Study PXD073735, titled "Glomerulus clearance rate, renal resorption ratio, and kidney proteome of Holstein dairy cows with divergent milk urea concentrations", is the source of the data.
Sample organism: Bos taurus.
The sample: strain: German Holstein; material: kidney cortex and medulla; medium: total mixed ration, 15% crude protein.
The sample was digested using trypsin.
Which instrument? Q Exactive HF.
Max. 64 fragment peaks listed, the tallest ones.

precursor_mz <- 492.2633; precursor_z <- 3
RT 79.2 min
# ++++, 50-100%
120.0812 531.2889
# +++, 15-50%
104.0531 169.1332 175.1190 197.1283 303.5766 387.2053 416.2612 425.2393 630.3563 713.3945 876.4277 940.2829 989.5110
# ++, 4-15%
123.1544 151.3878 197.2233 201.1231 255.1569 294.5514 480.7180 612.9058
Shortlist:
* AAFPVLDMVDLQR 99%
Formula: C66H107N17O19S
Monoisotopic mass: 1473.7650 Da
Precursor mass error: +2.1 ppm
Explained intensity: 69%
Observed mass: 1473.768 Da
Stretches of unproven order: A1-P4, D7-M8, L11-Q12
Explained peaks: y(4) at 531.2889; immonium F at 120.0812; y(3) at 416.2612; int PVLD at 425.2393; y(5) at 630.3563; int PV at 197.1283; immonium M at 104.0531; int PV-CO at 169.1332; y(7) at 876.4277; y(1) at 175.1190; y(8) at 989.5110; b(4) at 387.2053